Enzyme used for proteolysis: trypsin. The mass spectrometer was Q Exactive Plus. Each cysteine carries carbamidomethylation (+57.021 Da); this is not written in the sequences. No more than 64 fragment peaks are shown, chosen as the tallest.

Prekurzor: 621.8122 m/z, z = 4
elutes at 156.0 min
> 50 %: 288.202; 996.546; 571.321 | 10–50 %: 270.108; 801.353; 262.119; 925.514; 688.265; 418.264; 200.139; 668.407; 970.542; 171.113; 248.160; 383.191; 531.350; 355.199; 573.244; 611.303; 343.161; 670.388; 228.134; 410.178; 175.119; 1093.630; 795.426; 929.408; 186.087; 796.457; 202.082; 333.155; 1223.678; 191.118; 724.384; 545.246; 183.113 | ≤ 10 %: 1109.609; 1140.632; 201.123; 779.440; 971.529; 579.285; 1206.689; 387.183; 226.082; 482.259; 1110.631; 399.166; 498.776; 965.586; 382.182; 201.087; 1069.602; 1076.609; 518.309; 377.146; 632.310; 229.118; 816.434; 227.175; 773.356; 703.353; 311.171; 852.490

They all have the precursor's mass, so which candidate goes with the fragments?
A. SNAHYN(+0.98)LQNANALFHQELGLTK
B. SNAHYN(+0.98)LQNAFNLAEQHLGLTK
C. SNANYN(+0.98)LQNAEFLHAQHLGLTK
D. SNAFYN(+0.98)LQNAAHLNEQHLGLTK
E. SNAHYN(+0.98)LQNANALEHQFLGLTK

Candidate B: SNAHYN(+0.98)LQNAFNLAEQHLGLTK. Matched b and y ions: 10 for A, 15 for B, 6 for C, 7 for D and 9 for E.

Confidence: confident, 98%
Peak assignments:
| m/z | ion |
|---|---|
| 248.160 | y2+ |
| 418.264 | y4+ |
| 531.350 | y5+ |
| 668.407 | y6+ |
| 796.457 | y7+ |
| 925.514 | y8+ |
| 996.546 | y9+ |
| 498.776 | y9++ |
| 1223.678 | y11+ |
| 202.082 | b2+ |
| 410.178 | b4+ |
| 573.244 | b5+ |
| 688.265 | b6+ |
| 801.353 | b7+ |
| 929.408 | b8+ |
| 201.123 | y4-NH3++ |
| 779.440 | y7-NH3+ |
| 382.182 | a4+ |
| 545.246 | a5+ |
| 773.356 | a7+ |
| 333.155 | internal NAF |